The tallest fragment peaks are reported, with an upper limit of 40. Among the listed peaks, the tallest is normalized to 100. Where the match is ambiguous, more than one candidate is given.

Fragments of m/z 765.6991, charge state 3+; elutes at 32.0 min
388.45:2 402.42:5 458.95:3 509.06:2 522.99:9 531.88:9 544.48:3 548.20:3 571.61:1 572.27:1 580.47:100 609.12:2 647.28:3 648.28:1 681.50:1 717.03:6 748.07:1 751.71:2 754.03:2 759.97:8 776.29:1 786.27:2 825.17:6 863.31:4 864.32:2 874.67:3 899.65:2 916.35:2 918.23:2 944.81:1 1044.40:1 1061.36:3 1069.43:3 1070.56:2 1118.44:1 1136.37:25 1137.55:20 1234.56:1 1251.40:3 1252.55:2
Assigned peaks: 548.20 -> y(5), 647.28 -> y(6), 863.31 -> y(8), 1136.37 -> y(11), 1251.40 -> y(12), 916.35 -> b(5), 458.95 -> b(5)(2+), 522.99 -> b(6)(2+), 580.47 -> b(7)(2+), 717.03 -> b(10)(2+), 531.88 -> y(10)-17(2+), 648.28 -> y(6) isotope, 864.32 -> y(8) isotope, 1137.55 -> y(11) isotope, 1252.55 -> y(12) isotope
Peptide call: (tmt)-RC(cam)QEIQN(deam)GSESEVSASQR
Confidence in the match: 0.99
Calculated mass: 2294.0760 Da; Error: -0.2 ppm; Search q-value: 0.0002; Source protein: Protein SGT1 homolog (Sugt1, Q9CX34); Location: 121-138; Organism: Mus musculus; Order not shown by the fragments: R1-I5, G8-E10, S11-E12, S14-R18

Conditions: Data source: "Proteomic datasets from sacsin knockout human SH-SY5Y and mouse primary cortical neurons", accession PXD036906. Sample species: Mus musculus. The digest was prepared with trypsin. Precursor fragmentation: CID. The fragment scans are low resolution (about ±0.5 m/z).